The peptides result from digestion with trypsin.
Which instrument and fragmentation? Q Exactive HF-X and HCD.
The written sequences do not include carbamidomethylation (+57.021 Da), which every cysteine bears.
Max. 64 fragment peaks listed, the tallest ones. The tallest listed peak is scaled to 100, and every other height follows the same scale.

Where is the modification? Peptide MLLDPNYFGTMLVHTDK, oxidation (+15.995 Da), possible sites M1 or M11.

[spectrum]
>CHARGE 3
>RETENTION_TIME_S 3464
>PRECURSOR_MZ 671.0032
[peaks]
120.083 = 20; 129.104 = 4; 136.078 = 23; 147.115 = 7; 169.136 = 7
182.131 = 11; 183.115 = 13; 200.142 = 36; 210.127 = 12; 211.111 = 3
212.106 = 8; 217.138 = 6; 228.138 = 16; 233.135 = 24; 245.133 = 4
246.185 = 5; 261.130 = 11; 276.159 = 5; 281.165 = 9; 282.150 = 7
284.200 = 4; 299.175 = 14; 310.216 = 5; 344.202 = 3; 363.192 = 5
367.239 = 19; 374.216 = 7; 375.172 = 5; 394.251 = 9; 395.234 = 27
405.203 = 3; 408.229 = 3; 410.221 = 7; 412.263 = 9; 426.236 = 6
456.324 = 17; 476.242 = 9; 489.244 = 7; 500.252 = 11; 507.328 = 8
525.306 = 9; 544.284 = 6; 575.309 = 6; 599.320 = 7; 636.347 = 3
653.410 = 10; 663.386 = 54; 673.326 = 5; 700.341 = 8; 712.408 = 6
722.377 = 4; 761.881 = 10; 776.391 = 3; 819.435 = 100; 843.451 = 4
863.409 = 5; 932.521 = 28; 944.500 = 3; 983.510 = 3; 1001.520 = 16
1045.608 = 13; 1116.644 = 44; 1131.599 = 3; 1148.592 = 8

Judged by b2 at 261.130, y13^2+ at 761.881 and y9 at 1001.520, the fit is to M1 and not to M11. The position is M1, as in M[Oxidation]LLDPNYFGTMLVHTDK.

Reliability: near certain
Labelled peaks: 120.08: imm. F | 129.10: y1-H2O | 136.08: imm. Y | 147.12: y1 | 233.14: a2 | 261.13: b2 | 310.22: b3-CH4SO | 344.20: internal MLV | 363.19: y3 | 374.22: b3 | 375.17: internal PNY | 489.24: b4 | 500.25: y4 | 599.32: y5 | 636.35: b6-CH4SO | 700.34: b6 | 712.41: y6 | 761.88: y13^2+ | 843.45: y7 | 863.41: b7 | 944.50: y8 | 983.51: y9-H2O | 1001.52: y9 | 1148.59: y10